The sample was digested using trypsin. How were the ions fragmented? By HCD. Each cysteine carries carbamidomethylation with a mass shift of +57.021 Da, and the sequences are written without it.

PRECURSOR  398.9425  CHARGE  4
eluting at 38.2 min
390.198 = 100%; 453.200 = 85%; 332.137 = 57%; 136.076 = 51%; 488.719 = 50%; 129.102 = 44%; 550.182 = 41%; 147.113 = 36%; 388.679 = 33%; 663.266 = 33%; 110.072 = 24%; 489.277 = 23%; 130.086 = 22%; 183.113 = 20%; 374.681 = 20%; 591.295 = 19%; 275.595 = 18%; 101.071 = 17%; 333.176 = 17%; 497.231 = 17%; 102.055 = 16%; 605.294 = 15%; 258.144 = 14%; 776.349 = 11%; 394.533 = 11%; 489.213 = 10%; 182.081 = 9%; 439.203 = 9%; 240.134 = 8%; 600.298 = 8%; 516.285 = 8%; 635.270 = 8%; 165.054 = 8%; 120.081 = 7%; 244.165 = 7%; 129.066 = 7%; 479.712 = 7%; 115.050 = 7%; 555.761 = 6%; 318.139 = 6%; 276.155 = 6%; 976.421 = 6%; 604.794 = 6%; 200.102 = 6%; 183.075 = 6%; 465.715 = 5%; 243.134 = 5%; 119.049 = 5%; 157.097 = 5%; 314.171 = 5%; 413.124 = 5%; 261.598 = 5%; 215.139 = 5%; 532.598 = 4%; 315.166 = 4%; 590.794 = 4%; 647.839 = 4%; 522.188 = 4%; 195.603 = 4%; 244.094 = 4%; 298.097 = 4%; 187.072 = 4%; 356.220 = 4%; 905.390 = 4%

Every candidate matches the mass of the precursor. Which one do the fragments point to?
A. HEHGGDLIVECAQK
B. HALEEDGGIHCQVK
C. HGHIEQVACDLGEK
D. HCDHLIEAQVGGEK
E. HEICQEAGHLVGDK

HCDHLIEAQVGGEK, labeled D. The b and y ion matches total 3 for A, 1 for B, 3 for C, 17 for D and 1 for E.

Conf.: almost certain
Peak labels: 147.113: y1; 276.155: y2; 333.176: y3; 390.198: y4; 195.603: y4++; 298.097: b2; 413.124: b3; 550.182: b4; 275.595: b4++; 663.266: b5; 332.137: b5++; 776.349: b6; 388.679: b6++; 905.390: b7; 453.200: b7++; 976.421: b8; 488.719: b8++; 129.102: y1-H2O; 130.086: y1-NH3; 258.144: y2-H2O; 315.166: y3-H2O; 600.298: y6-NH3; 479.712: b8-H2O++; 522.188: a4; 635.270: a5; 115.050: int(GG); 157.097: int(VG); 187.072: int(GE); 200.102: int(AQ); 215.139: int(IE-CO); 243.134: int(IE); 244.094: int(GGE); 314.171: int(IEA); 356.220: int(LIE); 101.071: imm. Q; 102.055: imm. E; 110.072: imm. H